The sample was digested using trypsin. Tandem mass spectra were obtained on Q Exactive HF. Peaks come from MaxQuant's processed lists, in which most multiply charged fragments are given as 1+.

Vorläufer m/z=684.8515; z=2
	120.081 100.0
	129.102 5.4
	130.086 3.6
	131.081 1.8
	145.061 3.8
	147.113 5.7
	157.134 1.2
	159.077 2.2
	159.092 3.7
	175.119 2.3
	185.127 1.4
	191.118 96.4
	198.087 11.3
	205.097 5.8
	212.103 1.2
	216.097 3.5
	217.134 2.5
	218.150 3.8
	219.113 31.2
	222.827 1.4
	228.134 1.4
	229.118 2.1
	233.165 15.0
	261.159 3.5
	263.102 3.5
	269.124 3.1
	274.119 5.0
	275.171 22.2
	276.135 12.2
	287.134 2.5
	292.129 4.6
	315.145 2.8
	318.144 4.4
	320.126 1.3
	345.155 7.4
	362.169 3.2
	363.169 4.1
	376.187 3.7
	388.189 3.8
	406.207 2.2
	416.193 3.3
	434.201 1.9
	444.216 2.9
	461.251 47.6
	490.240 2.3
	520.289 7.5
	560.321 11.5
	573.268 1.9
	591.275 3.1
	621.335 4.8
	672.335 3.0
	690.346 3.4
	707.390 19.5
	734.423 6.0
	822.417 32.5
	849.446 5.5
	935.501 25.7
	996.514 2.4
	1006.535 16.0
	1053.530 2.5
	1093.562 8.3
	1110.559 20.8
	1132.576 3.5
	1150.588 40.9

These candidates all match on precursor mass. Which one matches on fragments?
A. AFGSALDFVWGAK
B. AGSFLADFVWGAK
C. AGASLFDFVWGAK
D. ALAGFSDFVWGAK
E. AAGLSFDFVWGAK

Selected: A, AFGSALDFVWGAK. Matched b and y ions by option: 15 for A, 10 for B, 8 for C, 8 for D and 7 for E.

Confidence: 99%
Matched peaks: 147.113 is y1; 218.150 is y2; 275.171 is y3; 461.251 is y4; 560.321 is y5; 707.390 is y6; 822.417 is y7; 935.501 is y8; 1006.535 is y9; 1093.562 is y10; 1150.588 is y11; 219.113 is b2; 276.135 is b3; 363.169 is b4; 434.201 is b5; 129.102 is y1-H2O; 130.086 is y1-NH3; 1132.576 is y11-H2O; 345.155 is b4-H2O; 416.193 is b5-H2O; 191.118 is a2; 406.207 is a5; 131.081 is internal SA-CO; 145.061 is internal GS; 157.134 is internal AL-CO; 159.077 is internal SA; 185.127 is internal AL; 198.087 is internal GSA-H2O; 205.097 is internal FG; 216.097 is internal GSA; 229.118 is internal LD; 263.102 is internal DF; 274.119 is internal FGS-H2O; 292.129 is internal FGS; 315.145 is internal WGA; 362.169 is internal DFV; 376.187 is internal LDF; 120.081 is immonium F; 159.092 is immonium W